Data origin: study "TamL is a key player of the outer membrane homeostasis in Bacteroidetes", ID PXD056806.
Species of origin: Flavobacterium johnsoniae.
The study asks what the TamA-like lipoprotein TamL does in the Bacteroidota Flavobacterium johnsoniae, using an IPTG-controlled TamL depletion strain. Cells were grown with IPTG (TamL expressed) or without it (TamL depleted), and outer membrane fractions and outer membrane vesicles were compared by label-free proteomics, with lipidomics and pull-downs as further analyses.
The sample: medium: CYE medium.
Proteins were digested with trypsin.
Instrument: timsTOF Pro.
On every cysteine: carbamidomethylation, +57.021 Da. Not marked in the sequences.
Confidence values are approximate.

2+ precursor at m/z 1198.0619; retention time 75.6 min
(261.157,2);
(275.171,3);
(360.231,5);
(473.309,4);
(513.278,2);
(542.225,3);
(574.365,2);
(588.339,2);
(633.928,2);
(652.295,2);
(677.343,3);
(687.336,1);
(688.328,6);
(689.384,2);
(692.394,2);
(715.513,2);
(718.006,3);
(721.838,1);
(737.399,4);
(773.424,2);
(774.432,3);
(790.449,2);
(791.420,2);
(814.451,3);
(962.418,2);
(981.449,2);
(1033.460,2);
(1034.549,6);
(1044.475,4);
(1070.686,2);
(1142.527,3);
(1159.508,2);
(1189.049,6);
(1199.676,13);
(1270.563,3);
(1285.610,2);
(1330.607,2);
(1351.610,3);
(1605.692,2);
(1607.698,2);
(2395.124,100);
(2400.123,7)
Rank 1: IFVIDTTPFSDDEDLPADEQK
Assignment confidence: firm, 99%
Bond coverage: 11 of 20 | Species: Flavobacterium johnsoniae | Observed mass: 2394.109 Da | Stretches of unproven order: I1-F2, P8-F9, S10-D11, E13-L15, P16-E19, Q20-K21
Annotated peaks: 275.171 = y2 | 687.336 = y6 | 1044.475 = y9 | 1159.508 = y10 | 1605.692 = y14 | 261.157 = b2 | 360.231 = b3 | 473.309 = b4 | 588.339 = b5 | 689.384 = b6 | 790.449 = b7 | 1034.549 = b9 | 1189.049 = p-H2O^2 | 2395.124 = p